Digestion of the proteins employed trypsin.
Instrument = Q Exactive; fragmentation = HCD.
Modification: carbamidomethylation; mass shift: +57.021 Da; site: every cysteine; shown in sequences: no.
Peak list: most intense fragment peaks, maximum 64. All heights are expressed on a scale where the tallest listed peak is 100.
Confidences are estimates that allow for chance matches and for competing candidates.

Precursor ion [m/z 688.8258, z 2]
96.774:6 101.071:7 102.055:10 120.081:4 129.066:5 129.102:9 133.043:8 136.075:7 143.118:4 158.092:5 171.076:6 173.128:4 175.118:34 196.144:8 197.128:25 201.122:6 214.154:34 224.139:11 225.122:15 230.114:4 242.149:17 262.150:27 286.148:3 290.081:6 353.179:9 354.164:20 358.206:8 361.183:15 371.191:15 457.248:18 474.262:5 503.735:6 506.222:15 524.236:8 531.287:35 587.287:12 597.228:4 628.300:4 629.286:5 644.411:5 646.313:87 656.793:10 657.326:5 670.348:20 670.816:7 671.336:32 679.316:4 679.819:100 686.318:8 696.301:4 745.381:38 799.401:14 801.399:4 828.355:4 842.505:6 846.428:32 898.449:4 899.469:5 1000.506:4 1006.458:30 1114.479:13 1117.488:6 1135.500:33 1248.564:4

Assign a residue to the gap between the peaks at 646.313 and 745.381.
They sit 99.068 apart, and that matches valine (V) (residue mass 99.068).

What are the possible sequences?
QLECTVN(deam)GIGER (99%)

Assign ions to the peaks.
679.819 prec-H2O++, 646.313 y_6, 745.381 y_7, 531.287 y_5, 175.118 y_1, 214.154 a_2, 1135.500 y_10, 846.428 y_8, 1006.458 y_9, 354.164 b_3-NH3, 242.149 b_2, 225.122 b_2-NH3, 361.183 y_3, 371.191 b_3, 224.139 b_2-H2O, 102.055 imm. E, 353.179 b_3-H2O, 133.043 imm. C(cam), 101.071 a_1, 503.735 y_9++, 201.122 int(TV), 1117.488 y_10-H2O, 290.081 int(EC), 158.092 y_1-NH3, 629.286 y_6-NH3, 474.262 y_4, 828.355 b_7-H2O, 173.128 int(TV-CO), 628.300 y_6-H2O, 286.148 y_2-H2O